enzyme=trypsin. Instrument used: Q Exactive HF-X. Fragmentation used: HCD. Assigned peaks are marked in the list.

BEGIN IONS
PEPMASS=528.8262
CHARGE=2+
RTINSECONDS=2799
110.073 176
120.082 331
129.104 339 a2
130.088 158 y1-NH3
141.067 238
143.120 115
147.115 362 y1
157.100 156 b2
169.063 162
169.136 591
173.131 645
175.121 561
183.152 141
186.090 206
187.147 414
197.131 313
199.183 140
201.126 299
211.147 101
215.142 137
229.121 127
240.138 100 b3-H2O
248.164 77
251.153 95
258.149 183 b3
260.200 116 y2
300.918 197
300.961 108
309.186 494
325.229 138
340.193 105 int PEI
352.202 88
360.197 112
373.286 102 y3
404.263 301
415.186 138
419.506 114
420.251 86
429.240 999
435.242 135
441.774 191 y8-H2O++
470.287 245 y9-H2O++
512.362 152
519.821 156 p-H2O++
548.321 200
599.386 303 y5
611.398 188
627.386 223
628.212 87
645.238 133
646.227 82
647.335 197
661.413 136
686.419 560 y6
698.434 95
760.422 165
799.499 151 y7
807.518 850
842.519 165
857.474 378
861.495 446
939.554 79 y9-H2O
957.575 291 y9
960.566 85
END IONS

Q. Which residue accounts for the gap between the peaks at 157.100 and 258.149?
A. Spacing 101.049 -> threonine (T), residue mass 101.048.

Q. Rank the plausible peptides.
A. VGTLSPEILK
Certainty: 99%

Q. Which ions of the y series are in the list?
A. y1, y2, y3, y5, y6, y7 and y9.

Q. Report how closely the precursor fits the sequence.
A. The computed m/z is 528.8186; the error is therefore +14.4 ppm.

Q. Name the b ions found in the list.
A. b2 and b3.

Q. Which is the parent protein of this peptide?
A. DNA binding domain-containing protein (RAK27_08840, A0AAW9JZ31, Carnobacterium maltaromaticum), residues 97 to 106.